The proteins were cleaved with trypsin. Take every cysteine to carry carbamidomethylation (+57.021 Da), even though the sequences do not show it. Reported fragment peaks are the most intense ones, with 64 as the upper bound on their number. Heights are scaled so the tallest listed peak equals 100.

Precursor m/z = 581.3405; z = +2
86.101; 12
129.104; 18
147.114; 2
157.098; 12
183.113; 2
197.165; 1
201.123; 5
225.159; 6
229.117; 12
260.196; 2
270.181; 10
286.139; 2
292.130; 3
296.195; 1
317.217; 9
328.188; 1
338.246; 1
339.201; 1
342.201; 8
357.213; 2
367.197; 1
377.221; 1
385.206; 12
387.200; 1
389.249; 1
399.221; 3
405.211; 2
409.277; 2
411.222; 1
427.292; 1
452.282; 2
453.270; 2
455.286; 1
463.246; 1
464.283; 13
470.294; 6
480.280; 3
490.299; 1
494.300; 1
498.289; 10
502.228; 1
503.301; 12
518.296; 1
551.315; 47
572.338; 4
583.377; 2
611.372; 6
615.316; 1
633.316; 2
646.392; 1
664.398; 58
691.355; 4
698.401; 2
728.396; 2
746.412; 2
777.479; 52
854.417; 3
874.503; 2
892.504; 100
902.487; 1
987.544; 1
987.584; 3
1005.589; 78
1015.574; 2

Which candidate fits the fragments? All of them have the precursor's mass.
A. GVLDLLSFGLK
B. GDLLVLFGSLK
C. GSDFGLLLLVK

Answer A: GVLDLLSFGLK.

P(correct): 0.99
Peak assignments:
129.104: a2
147.114: y1
157.098: b2
183.113: internal LS-H2O
201.123: internal LS
229.117: internal LD
260.196: y2
270.181: b3
292.130: internal SFG
317.217: y3
342.201: internal LDL
357.213: a4
367.197: b4-H2O
385.206: b4
389.249: y7++
405.211: internal LSFG
455.286: internal LDLL
464.283: y4
470.294: a5
480.280: b5-H2O
494.300: y9-H2O++
498.289: b5
503.301: y9++
551.315: y5
572.338: precursor-H2O++
583.377: a6
611.372: b6
646.392: y6-H2O
664.398: y6
698.401: b7
777.479: y7
874.503: y8-H2O
892.504: y8
902.487: b9
987.584: y9-H2O
1005.589: y9
1015.574: b10